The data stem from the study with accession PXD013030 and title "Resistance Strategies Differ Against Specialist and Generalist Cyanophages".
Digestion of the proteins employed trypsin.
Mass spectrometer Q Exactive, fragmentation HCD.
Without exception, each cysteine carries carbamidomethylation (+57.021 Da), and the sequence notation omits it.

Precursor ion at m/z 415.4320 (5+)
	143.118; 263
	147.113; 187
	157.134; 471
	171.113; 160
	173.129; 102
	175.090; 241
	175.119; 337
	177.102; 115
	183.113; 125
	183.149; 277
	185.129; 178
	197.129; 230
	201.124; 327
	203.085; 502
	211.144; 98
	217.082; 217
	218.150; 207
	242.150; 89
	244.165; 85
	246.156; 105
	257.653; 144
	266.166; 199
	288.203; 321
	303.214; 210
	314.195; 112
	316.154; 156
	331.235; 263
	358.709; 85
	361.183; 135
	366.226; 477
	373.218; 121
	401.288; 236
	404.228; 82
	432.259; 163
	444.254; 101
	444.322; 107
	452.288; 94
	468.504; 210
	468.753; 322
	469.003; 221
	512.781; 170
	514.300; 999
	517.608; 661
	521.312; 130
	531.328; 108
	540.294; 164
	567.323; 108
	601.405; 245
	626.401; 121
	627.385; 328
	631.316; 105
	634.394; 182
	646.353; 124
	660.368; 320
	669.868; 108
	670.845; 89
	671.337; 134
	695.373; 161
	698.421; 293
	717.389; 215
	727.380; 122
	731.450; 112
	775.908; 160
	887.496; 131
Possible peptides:
* ALQPLPDKWHGLADVEKR | 0.99
Chemical formula: C94H149N27O26
Error: +3.3 ppm
Matched intensity: 36%
Backbone bonds with an ion: 12 of 17
Neutral mass: 2072.124 Da
Matched peaks: a2 = 157.13 | y1 = 175.12 | b2 = 185.13 | int(GLA) = 242.15 | y4-NH3^2 = 257.65 | y4^2 = 266.17 | y2 = 303.21 | y3 = 432.26 | y8^2 = 444.25 | int(LQPL) = 452.29 | y9^2 = 512.78 | y4-NH3 = 514.30 | y13^3 = 517.61 | y4 = 531.33 | y5 = 646.35 | y11^2 = 669.87 | y6 = 717.39 | y12^2 = 727.38 | y13^2 = 775.91 | y8 = 887.50